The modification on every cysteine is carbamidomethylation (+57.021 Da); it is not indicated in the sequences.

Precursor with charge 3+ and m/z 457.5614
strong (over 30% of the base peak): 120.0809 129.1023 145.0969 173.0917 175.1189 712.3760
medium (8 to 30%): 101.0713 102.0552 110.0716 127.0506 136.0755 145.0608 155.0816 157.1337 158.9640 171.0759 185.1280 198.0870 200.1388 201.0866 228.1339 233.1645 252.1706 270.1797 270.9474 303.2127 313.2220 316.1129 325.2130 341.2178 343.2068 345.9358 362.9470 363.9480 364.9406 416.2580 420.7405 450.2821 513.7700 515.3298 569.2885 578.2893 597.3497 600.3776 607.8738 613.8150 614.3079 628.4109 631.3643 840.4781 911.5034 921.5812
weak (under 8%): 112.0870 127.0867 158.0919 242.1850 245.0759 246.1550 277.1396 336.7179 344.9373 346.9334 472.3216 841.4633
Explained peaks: 175.1189: y1; 303.2127: y2; 450.2821: y3; 597.3497: y4; 712.3760: y5; 840.4781: y6; 420.7405: y6++; 911.5034: y7; 513.7700: y8++; 578.2893: y9++; 613.8150: y10++; 145.0608: b1; 158.0919: y1-NH3; 569.2885: y9-H2O++; 198.0870: b2-H2O; 316.1129: internal-AED; 102.0552: imm. E; 112.0870: imm. R-NH3; 120.0809: imm. F
Proposed peptide: [+43.0058]-TAEDAKDFFKR
Confidence: firm
Alternatives: n/a
Modifications: carbamylation on the N-terminus | Chemical formula: C60H91N17O20 | Intensity explained: 34% | Taxon: Homo sapiens | Precursor neutral mass: 1369.662 Da | Stretches of unproven order: none

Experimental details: The analysed material came from Homo sapiens. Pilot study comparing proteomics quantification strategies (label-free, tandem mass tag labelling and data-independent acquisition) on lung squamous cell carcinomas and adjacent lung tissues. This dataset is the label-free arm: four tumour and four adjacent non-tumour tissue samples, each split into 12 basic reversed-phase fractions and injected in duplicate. Sample details: material: lung tissue; clinical group: lung squamous cell carcinoma tumor; method: label-free LC-MS/MS, Q Exactive, basic reversed-phase fractionation; fraction: bRPLC fraction 11. Digest: trypsin. Precursor fragmentation: HCD.